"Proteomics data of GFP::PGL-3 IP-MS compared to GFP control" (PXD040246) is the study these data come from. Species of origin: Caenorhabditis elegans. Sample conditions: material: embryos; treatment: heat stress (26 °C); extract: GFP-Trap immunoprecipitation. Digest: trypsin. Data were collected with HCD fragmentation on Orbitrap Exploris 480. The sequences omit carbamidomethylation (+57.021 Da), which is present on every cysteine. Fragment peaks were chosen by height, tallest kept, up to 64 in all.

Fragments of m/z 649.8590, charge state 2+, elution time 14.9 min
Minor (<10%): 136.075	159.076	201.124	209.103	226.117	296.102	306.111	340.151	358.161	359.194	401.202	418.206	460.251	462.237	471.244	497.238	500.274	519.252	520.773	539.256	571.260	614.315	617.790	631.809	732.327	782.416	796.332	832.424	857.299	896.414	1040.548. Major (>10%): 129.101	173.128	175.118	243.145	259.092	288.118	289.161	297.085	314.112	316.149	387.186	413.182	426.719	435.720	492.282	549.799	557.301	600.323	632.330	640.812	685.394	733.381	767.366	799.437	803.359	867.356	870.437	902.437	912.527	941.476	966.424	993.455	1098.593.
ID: VTDALNKPPTSR
Probability: 0.99
PTMs: none | Chemical formula: C55H95N17O19 | Theoretical neutral mass: 1297.6990 Da | Bond coverage: 9 of 11 | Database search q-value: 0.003 | Species: Caenorhabditis elegans | Measured neutral mass: 1297.703 Da
Fragment matches: 173.128 -> a2; 175.118 -> y1; 201.124 -> b2; 288.118 -> int. TDA; 316.149 -> b3; 359.194 -> a4; 387.186 -> b4; 401.202 -> int. TDAL; 460.251 -> y4; 492.282 -> y9^2; 500.274 -> b5; 549.799 -> y10^2; 557.301 -> y5; 600.323 -> y11^2; 614.315 -> b6; 685.394 -> y6; 782.416 -> y7-NH3; 799.437 -> y7; 912.527 -> y8; 1098.593 -> y10